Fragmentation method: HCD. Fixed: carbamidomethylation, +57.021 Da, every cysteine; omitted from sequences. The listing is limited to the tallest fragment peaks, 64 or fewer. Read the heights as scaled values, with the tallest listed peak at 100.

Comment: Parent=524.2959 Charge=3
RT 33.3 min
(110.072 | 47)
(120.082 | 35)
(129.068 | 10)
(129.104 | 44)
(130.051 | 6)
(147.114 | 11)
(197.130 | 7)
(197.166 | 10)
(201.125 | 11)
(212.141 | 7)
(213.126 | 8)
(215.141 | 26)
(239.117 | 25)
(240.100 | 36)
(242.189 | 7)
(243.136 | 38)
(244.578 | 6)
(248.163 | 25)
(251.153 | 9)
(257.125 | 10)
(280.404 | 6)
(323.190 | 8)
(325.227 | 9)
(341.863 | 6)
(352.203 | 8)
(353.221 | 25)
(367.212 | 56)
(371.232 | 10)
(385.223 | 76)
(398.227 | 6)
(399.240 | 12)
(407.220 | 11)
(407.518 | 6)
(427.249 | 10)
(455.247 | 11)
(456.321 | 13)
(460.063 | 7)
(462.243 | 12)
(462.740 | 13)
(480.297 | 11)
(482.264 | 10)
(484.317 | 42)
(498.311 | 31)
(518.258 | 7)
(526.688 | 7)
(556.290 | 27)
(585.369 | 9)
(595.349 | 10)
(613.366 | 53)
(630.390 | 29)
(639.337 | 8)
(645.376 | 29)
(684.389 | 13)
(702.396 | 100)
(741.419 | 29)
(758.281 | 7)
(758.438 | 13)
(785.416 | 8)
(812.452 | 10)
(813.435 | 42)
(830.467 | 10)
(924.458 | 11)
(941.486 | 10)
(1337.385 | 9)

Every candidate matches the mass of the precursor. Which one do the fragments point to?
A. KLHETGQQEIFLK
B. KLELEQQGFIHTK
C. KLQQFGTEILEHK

Best fit: B
b and y ions that find a matching peak: 2 for A, 13 for B and 6 for C.

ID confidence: 99%
Identified fragments: Imm-H at 110.072, Imm-F at 120.082, y1-H2O at 129.104, y1 at 147.114, int(LE-CO) at 215.141, int(HT) at 239.117, b2 at 242.189, int(LE) at 243.136, y2 at 248.163, int(IH) at 251.153, int(QQ) at 257.125, y5++ at 323.190, int(IHT) at 352.203, b3-H2O at 353.221, y3-H2O at 367.212, b3 at 371.232, y3 at 385.223, y7-NH3++ at 407.220, b8-NH3++ at 455.247, a4 at 456.321, y4-H2O at 480.297, b4 at 484.317, y4 at 498.311, a5 at 585.369, b5-H2O at 595.349, b5 at 613.366, y5 at 645.376, y6-H2O at 684.389, y6 at 702.396, b6 at 741.419, y7-H2O at 812.452, y7-NH3 at 813.435, y7 at 830.467, y8-NH3 at 941.486